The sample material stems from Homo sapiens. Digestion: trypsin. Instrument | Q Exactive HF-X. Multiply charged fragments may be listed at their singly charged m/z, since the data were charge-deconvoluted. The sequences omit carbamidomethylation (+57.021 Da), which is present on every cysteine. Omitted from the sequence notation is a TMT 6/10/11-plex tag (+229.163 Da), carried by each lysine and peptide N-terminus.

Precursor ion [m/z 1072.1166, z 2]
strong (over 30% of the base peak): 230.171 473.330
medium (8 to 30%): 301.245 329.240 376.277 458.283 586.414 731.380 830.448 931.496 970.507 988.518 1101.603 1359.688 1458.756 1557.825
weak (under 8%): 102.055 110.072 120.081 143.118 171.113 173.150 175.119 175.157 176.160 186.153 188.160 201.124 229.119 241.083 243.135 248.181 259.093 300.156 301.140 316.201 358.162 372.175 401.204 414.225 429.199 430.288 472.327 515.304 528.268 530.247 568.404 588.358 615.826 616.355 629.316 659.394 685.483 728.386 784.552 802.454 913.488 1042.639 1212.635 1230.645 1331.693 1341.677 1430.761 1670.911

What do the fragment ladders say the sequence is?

The precursor is at m/z 1072.1166, its charge is 2+, and its neutral mass is 2142.219 Da.

From the C-terminus, the y series, with water plus one proton (19.018) as its origin:
y1 376.277: +357.259 = K(+229.16)
y2 473.330: +97.053 = P
y3 586.414: +113.084 = L/I
y4 685.483: +99.069 = V
y5 784.552: +99.069 = V
y7 1042.639: +258.087 = a mass that would fit E + E
Subtracting the last y ion from MH+: 1100.59 = a gap that this step does not resolve

b series, N-terminal residue first, counted from a proton (1.007):
b1 329.240: +328.233 = V with the terminal +229.16
b2 458.283: +129.043 = E
b3 515.304: +57.021 = G
b4 616.355: +101.051 = T
b5 731.380: +115.025 = D
b6 830.448: +99.068 = V
b7 931.496: +101.048 = T
b8 988.518: +57.022 = G
b9 1101.603: +113.085 = L/I
b10 1230.645: +129.042 = E
b11 1359.688: +129.043 = E
b12 1458.756: +99.068 = V
b13 1557.825: +99.069 = V
b14 1670.911: +113.086 = L/I
End of the b ladder to MH+ - H2O: 454.30 = a gap that fits K(+229.16) + P (order open)

The spectrum matches VEGTDVTGIEEVVIPK, whose calculated mass is 2142.219 Da. The mass differences alone cannot distinguish L from I.

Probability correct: 99%
Fragment matches: immonium E = 102.06, GI-CO internal = 143.12, GI internal = 171.11, VT internal = 201.12, EV internal = 229.12, cleaved tag = 230.17, EE-H2O internal = 241.08, IE internal = 243.14, EE internal = 259.09, GIE internal = 300.16, a1 = 301.25, b1 = 329.24, EEV internal = 358.16, IEE internal = 372.18, y1 = 376.28, TGIE internal = 401.20, GIEE internal = 429.20, a2 = 430.29, b2 = 458.28, y2 = 473.33, b3 = 515.30, y3-H2O = 568.40, y3 = 586.41, a4 = 588.36, b4 = 616.36, y4 = 685.48, b5 = 731.38, y5 = 784.55, a6 = 802.45, b6 = 830.45, b7-H2O = 913.49, b7 = 931.50, b8-H2O = 970.51, b8 = 988.52, y7 = 1042.64, b9 = 1101.60, b10-H2O = 1212.64, b10 = 1230.65, a11 = 1331.69, b11-H2O = 1341.68, b11 = 1359.69, a12 = 1430.76, b12 = 1458.76, b13 = 1557.83, b14 = 1670.91